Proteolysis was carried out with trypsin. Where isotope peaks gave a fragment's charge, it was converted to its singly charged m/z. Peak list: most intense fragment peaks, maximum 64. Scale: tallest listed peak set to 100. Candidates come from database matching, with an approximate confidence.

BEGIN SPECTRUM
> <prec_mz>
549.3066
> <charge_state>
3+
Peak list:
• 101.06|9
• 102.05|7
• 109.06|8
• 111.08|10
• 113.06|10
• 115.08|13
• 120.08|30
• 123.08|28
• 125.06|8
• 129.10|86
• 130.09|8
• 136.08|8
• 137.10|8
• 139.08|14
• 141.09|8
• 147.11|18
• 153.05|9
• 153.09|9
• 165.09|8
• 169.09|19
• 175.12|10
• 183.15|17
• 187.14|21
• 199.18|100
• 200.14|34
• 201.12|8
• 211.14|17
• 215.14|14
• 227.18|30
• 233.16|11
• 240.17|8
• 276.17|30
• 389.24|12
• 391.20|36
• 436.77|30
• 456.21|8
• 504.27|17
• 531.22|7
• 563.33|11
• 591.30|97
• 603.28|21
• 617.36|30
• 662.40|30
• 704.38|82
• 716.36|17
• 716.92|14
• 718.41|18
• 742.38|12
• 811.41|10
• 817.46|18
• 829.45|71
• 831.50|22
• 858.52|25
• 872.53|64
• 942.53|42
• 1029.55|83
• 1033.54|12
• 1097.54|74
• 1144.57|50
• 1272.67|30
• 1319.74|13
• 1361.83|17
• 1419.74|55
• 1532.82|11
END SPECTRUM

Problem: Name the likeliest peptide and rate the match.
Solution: LLFKDPDILSDLQ[Deamidated]K (prob. 0.98)

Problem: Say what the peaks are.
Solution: Imm-F at 120.08, y1-H2O at 129.10, y1-NH3 at 130.09, y1 at 147.11, a2 at 199.18, int(LS) at 201.12, b2 at 227.18, int(FK) at 276.17, y3 at 389.24, int(FKD) at 391.20, int(KDPD) at 456.21, y5 at 591.30, b5 at 617.36, y6 at 704.38, y7 at 817.46, b7 at 829.45, b8 at 942.53, y9 at 1029.55, y10 at 1144.57, y11 at 1272.67, y12 at 1419.74, y13 at 1532.82

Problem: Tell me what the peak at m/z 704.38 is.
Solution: That's y6 at m/z 704.38, in other words the last 6 residues (LSDLQK), charge 1+.

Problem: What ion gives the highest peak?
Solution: Assignment for m/z 199.18: a2, i.e. the first 2 residues (LL), charge 1+, minus CO.

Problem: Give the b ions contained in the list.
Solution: b2, b5, b7 and b8.

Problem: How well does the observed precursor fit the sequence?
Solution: Taking 549.3064 as the calculated m/z, the error equals +0.3 ppm.